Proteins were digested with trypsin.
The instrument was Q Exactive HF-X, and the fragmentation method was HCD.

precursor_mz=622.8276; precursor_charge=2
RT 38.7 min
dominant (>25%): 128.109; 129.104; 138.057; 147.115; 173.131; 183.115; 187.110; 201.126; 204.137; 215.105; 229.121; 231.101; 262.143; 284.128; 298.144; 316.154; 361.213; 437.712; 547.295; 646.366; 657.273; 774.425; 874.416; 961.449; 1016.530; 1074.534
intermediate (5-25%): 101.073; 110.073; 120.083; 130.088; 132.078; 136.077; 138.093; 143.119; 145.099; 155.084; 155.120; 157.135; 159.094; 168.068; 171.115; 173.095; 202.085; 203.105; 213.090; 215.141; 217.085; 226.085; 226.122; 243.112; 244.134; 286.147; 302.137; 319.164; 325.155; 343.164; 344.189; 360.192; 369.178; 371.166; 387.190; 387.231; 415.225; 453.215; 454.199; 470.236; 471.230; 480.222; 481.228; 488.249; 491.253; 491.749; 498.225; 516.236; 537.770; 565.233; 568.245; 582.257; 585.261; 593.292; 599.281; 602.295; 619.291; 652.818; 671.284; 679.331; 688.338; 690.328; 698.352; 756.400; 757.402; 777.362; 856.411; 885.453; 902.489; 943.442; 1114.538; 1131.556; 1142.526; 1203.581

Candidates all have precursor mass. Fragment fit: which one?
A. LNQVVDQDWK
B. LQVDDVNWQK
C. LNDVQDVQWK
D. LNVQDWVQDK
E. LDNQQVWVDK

Candidate E: LDNQQVWVDK. Tally of matched b and y ions: 2 for A, 2 for B, 4 for C, 3 for D and 13 for E.

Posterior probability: 99%
Fragment assignments: y1 +K = 147.12 | y2 +D = 262.14 | y3 +V = 361.21 | y4 +W = 547.30 | y5 +V = 646.37 | y6 +Q = 774.43 | y7 +Q = 902.49 | y8 +N = 1016.53 | y9 +D = 1131.56 | b2 +LD = 229.12 | b3 +N = 343.16 | b4 +Q = 471.23 | b5 +Q = 599.28 | b6 +V = 698.35 | y1-H2O = 129.10 | y1-NH3 = 130.09 | y2-H2O = 244.13 | y3-NH3 = 344.19 | y6-NH3 = 757.40 | y7-NH3 = 885.45 | y9-NH3 = 1114.54 | b3-H2O = 325.16 | b4-H2O = 453.22 | b4-NH3 = 454.20 | b5-NH3 = 582.26 | a2 = 201.13 | imm. Q = 101.07 | imm. W = 159.09